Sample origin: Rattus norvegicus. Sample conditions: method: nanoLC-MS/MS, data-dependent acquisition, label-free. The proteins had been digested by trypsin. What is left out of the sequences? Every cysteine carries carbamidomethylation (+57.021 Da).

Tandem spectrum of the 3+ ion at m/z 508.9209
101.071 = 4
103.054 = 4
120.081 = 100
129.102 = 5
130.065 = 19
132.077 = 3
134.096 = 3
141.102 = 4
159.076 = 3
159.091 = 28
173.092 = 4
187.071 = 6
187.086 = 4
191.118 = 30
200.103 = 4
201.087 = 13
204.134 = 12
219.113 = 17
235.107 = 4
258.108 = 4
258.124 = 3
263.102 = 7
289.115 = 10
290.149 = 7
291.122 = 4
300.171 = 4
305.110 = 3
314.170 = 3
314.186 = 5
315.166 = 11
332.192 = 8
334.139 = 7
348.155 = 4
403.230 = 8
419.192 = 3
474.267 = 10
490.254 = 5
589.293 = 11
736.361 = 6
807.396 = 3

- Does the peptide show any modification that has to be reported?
  No reportable modification.

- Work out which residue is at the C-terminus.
  Lysine (K).

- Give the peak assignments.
  101.07 imm Q; 120.08 imm F; 129.10 y1-H2O; 159.08 DA-CO internal; 159.09 imm W; 173.09 AE-CO internal; 187.07 DA internal; 191.12 a2; 200.10 AQ internal; 201.09 AE internal; 204.13 y2; 219.11 b2; 235.11 FD-CO internal; 258.11 DAA internal; 258.12 WA internal; 263.10 FD internal; 290.15 b3; 300.17 LW internal; 314.17 AEL internal; 315.17 y3-NH3; 332.19 y3; 334.14 AFD internal; 348.16 FAE internal; 403.23 y4; 419.19 b4; 474.27 y5; 589.29 y6; 736.36 y7; 807.40 y8

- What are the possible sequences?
  AFAELWAFDAAQGK, 99%

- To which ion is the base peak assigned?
  You are looking at imm F at m/z 120.081, which corresponds to the immonium ion of phenylalanine.

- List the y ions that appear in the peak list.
  y2, y3, y4, y5, y6, y7 and y8.

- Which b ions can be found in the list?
  b2, b3 and b4.

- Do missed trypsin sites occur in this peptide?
  None.